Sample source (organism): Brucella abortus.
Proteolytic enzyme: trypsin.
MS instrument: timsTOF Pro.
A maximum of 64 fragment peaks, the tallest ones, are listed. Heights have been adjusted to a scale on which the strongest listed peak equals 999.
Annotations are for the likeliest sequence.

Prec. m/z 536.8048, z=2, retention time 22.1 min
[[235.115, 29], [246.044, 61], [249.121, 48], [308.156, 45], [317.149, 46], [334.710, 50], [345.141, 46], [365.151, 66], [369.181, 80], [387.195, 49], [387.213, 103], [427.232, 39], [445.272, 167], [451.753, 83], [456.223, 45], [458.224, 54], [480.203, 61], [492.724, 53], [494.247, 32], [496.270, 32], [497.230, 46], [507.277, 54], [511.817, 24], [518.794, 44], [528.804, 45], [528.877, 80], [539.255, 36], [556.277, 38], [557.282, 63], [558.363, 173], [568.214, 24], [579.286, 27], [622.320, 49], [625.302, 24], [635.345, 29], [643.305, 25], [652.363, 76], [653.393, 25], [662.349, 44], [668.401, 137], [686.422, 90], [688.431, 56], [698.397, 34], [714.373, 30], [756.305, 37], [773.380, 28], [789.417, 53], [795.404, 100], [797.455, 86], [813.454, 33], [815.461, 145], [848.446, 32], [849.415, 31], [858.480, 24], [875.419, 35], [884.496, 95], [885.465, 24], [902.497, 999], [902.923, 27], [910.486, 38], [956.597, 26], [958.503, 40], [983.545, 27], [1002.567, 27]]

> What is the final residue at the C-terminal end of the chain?
Lysine, symbol K.

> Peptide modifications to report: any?
No modification to report.

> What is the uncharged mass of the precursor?
In daltons, 1071.595, from (m/z − 1.00728) × 2.

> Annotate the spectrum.
558.363 -> y5; 686.422 -> y6; 815.461 -> y7; 902.497 -> y8; 451.753 -> y8++; 797.455 -> y7-H2O; 884.496 -> y8-H2O; 885.465 -> y8-NH3; 369.181 -> b4-H2O; 795.404 -> b8-H2O; 345.141 -> internal SEQ; 427.232 -> internal QINA; 458.224 -> internal SEQI

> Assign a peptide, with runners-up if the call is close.
AVSEQINALK
Probability correct: 99%